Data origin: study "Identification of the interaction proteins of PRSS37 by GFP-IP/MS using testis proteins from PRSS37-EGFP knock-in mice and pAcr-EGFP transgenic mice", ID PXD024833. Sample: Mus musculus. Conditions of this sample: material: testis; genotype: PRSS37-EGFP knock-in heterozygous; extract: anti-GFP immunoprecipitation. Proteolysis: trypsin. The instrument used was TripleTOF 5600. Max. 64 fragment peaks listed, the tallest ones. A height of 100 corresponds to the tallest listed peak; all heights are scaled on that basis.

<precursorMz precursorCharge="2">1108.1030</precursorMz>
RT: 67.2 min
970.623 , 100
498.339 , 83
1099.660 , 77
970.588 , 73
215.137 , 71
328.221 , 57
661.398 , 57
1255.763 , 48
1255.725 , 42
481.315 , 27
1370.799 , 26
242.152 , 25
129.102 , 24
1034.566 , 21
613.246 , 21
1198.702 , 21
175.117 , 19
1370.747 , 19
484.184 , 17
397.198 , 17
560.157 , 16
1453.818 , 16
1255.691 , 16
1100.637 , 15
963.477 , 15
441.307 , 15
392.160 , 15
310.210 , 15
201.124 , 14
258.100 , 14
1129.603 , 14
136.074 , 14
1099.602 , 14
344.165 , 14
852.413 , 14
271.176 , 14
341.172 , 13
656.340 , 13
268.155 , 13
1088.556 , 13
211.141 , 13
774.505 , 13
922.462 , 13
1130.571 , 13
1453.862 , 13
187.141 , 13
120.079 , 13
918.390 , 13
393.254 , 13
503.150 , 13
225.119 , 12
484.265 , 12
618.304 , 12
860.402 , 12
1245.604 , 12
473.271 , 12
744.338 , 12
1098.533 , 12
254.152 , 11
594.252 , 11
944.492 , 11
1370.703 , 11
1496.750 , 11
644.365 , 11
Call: TLIIQEM[Oxidation]DGVEPVLYPLLR (very strong)
Modifications: oxidation on M7
Precursor error: -2.5 ppm
Backbone bonds with an ion: 11 of 18
Protein: Cytoplasmic dynein 2 heavy chain 1 (Dync2h1, Q45VK7)
Residues: 3322-3340
Peaks accounted for: 136.074 -> immonium Y; 175.117 -> y1; 187.141 -> a2; 211.141 -> internal PL; 215.137 -> b2; 271.176 -> y2-NH3; 310.210 -> b3-H2O; 328.221 -> b3; 441.307 -> b4; 473.271 -> internal PVLY; 481.315 -> y4-NH3; 498.339 -> y4; 644.365 -> y5-NH3; 661.398 -> y5; 944.492 -> y16(2+); 970.623 -> y8; 1098.533 -> b10-H2O; 1099.602 -> p-NH3(2+); 1099.660 -> y9; 1198.702 -> y10; 1245.604 -> b11; 1255.725 -> y11; 1370.747 -> y12